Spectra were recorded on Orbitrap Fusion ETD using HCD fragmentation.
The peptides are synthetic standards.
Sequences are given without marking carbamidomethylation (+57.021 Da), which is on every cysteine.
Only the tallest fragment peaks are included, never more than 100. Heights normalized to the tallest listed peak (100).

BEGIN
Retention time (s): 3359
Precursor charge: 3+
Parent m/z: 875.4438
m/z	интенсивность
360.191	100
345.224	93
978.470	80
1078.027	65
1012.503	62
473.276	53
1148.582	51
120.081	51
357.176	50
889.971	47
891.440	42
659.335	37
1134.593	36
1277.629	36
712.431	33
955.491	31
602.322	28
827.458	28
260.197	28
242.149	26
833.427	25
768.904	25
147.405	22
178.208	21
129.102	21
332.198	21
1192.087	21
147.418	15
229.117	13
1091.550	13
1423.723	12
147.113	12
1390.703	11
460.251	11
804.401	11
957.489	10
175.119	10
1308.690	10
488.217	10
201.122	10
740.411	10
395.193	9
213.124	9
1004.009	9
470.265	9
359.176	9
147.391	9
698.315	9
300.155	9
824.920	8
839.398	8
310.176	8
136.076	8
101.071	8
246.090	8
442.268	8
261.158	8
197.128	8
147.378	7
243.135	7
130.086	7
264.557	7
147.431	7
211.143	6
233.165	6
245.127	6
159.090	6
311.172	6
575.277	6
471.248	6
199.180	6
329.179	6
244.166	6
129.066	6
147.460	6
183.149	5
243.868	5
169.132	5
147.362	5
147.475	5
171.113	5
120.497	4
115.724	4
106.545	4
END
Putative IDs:
#1 LQDLMNMLELDSSGHLDGPGGAILK, 0.99
Modified residues: none
Theoretical neutral mass: 2623.2986 Da
Intensity explained: 39%
Backbone bonds with an ion: 14 of 24
Peaks accounted for:
- 101.071: immonium Q
- 129.102: y1-18
- 130.086: y1-17
- 147.113: y1
- 242.149: b2
- 260.197: y2
- 329.179: a3
- 357.176: b3
- 359.176: int(LMN)
- 442.268: a4
- 470.265: b4
- 471.248: int(LELD)
- 488.217: int(QDLM)
- 602.322: y13-18(2+)
- 698.315: b6-17
- 712.431: y8
- 768.904: y16(2+)
- 824.920: y17-17(2+)
- 827.458: y9
- 833.427: y17(2+)
- 889.971: y18(2+)
- 955.491: y19(2+)
- 1004.009: y20-17(2+)
- 1012.503: y20(2+)
- 1078.027: y21(2+)
- 1192.087: y23(2+)
- 1308.690: y14
- 1423.723: y15